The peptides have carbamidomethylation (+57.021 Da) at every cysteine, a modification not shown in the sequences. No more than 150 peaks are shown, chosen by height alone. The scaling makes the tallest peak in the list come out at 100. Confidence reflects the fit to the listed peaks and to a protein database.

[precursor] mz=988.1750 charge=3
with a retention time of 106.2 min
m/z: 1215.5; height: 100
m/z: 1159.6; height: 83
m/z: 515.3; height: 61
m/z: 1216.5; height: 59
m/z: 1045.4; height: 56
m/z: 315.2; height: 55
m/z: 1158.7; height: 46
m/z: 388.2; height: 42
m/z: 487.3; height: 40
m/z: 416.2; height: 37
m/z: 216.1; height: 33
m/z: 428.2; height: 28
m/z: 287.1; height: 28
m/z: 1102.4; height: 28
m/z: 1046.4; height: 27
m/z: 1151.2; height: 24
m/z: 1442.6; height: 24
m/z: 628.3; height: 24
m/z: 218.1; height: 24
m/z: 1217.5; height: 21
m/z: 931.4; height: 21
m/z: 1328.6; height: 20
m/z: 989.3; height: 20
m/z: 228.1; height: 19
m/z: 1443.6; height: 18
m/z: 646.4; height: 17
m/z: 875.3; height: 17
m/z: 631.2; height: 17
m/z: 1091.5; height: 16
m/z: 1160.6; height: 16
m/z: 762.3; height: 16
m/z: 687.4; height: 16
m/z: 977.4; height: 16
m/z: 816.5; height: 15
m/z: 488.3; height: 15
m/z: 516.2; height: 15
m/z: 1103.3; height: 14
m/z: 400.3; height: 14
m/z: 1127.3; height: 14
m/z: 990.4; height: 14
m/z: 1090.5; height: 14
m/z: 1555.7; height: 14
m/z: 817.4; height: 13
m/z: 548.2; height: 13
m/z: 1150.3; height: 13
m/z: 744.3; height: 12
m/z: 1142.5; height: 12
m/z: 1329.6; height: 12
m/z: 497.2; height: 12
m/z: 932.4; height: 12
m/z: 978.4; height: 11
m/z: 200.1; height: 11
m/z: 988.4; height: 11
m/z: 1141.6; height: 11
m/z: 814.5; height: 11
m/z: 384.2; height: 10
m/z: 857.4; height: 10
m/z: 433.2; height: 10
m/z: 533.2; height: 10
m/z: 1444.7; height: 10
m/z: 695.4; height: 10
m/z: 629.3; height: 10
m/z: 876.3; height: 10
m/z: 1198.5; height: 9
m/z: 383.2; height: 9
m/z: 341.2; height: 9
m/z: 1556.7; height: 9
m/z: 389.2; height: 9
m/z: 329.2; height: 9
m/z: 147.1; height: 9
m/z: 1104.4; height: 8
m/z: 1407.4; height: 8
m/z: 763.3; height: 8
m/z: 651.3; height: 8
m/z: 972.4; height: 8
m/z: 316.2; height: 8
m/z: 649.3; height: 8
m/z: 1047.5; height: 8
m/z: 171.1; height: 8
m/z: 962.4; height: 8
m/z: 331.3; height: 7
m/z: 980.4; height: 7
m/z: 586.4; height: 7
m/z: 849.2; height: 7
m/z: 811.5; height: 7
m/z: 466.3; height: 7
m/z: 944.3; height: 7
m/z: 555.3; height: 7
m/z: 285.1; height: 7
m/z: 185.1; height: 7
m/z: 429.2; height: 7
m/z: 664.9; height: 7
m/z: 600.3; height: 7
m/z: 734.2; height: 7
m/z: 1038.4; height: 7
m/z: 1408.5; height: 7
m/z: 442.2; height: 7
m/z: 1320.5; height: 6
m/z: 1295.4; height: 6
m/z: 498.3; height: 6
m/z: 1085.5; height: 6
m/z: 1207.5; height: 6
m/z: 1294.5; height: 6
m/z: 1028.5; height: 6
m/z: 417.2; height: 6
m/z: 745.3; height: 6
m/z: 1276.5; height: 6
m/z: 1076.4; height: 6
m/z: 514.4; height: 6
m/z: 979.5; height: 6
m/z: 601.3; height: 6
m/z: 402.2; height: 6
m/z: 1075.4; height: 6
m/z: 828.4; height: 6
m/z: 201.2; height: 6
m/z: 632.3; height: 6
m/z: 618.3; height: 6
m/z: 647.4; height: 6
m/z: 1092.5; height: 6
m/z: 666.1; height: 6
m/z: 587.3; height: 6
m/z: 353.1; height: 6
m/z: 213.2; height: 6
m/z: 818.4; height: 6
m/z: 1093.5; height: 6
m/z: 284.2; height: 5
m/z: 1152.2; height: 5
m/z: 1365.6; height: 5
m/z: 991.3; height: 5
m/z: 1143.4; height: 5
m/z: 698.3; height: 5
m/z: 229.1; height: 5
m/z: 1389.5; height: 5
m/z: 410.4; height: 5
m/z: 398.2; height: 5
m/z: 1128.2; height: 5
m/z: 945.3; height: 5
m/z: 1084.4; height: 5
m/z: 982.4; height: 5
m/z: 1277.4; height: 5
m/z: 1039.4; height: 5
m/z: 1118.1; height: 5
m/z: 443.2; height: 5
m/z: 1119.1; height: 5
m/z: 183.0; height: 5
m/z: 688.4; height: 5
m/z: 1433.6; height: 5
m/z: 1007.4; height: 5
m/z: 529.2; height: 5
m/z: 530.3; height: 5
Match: SGAVISMPGMM[Oxidation]DTILNLGLNDETVVGLAK [60%]; or SGAVISMPGM[Oxidation]MDTILNLGLNDETVVGLAK [40%]
Protein: Pyruvate, phosphate dikinase (ppdK, D6GPQ7)
Organism: Filifactor alocis
Peak annotations (top candidate): 147.1 (y1), 218.1 (y2), 331.3 (y3), 388.2 (y4), 487.3 (y5), 586.4 (y6), 687.4 (y7), 816.5 (y8), 1045.4 (y10), 1158.7 (y11), 1215.5 (y12), 1328.6 (y13), 1442.6 (y14), 1555.7 (y15), 216.1 (b3), 315.2 (b4), 428.2 (b5), 515.3 (b6), 646.4 (b7), 1294.5 (b13), 200.1 (y2-H2O), 1028.5 (y10-NH3), 497.2 (b6-H2O), 628.3 (b7-H2O), 1276.5 (b13-H2O), 695.4 (b14-H2O 2+), 287.1 (a4), 400.3 (a5), 931.4 (b10 or y9), 389.2 (y4 isotope), 429.2 (b5 isotope), 488.3 (y5 isotope), 516.2 (b6 isotope), 629.3 (b7-H2O isotope), 647.4 (b7 isotope), 688.4 (y7 isotope), 1046.4 (y10 isotope), 1216.5 (y12 isotope), 1277.4 (b13-H2O isotope), 1295.4 (b13 isotope), 1329.6 (y13 isotope), 1443.6 (y14 isotope), 1556.7 (y15 isotope)

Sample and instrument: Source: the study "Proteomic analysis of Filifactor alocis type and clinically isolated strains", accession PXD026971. This one is from Filifactor alocis. Conditions of this sample: material: cells; medium: fastidious anaerobe agar; time: 3 days; extract: tryptic digest (PreOmics iST). The peptides come from proteins digested with trypsin. Measured on Orbitrap Fusion (HCD). Expect fragment mass errors of up to 0.5 m/z.